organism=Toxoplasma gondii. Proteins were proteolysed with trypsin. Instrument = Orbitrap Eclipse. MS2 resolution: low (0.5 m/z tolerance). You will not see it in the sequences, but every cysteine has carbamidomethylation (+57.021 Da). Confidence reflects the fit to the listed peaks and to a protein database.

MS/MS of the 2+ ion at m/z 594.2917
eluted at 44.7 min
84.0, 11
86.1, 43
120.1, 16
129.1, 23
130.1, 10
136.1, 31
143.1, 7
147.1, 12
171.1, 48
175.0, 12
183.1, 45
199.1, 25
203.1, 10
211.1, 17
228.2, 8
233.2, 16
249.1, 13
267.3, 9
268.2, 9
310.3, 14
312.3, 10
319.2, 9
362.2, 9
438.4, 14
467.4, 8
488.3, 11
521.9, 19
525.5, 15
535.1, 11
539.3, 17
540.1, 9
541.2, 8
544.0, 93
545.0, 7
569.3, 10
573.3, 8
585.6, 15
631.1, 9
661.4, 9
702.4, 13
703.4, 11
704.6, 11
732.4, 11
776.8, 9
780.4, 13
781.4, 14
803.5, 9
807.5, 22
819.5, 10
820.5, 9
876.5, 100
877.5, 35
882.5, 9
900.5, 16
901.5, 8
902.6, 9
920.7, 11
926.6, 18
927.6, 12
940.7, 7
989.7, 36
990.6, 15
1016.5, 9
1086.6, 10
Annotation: 876.5 = y8, 544.0 = y10++, 171.1 = a2, 86.1 = imm. L/I, 989.7 = y9, 877.5 = y8 M+1, 136.1 = imm. Y, 199.1 = b2, 129.1 = y1-H2O, 807.5 = b8, 585.6 = precursor-H2O++, 990.6 = y9 M+1, 438.4 = y4, 310.3 = y2, 147.1 = y1, 732.4 = y6, 569.3 = y5, 312.3 = b3, 1086.6 = y10, 819.5 = y7
Call: TPIGSYMGAYK
Reliability: 99%
Could also be: none found
Modified residues: none | Elemental formula: C54H82N12O16S | Theoretical neutral mass: 1186.5692 Da | Error: -0.3 ppm | Bond coverage: 10 of 10 | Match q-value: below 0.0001 | Source protein: Acetyl-CoA acetyltransferase (TGME49_301120, A0A125YTZ3) | Species: Toxoplasma gondii